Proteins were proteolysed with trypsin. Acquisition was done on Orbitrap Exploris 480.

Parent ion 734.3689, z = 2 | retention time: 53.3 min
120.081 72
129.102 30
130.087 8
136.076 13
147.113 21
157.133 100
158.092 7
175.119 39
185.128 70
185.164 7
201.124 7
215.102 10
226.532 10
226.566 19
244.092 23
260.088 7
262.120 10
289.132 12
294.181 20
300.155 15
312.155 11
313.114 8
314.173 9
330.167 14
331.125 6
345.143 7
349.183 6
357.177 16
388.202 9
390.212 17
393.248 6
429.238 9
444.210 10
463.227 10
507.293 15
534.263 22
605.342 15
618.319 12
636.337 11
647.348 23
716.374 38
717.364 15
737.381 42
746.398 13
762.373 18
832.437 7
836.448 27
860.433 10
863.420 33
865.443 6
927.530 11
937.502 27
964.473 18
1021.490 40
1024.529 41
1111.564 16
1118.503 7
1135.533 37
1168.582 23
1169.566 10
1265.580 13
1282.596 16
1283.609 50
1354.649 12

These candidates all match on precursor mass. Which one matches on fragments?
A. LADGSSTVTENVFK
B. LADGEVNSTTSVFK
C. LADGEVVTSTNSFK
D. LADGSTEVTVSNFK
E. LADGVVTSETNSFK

LADGSSTVTENVFK, option A. Match counts for b and y ions: 17 for A, 10 for B, 9 for C, 11 for D and 9 for E.

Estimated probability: 99%
Labelled peaks: {"147.113": "y1", "294.181": "y2", "393.248": "y3", "507.293": "y4", "636.337": "y5", "737.381": "y6", "836.448": "y7", "937.502": "y8", "1024.529": "y9", "1111.564": "y10", "1168.582": "y11", "1283.609": "y12", "1354.649": "y13", "185.128": "b2", "300.155": "b3", "357.177": "b4", "444.210": "b5", "129.102": "y1-18", "130.087": "y1-17", "618.319": "y5-18", "157.133": "a2", "201.124": "TV internal", "244.092": "EN internal", "260.088": "DGS internal", "312.155": "VTE-18 internal", "330.167": "VTE internal", "331.125": "ADGS internal", "120.081": "immonium F"}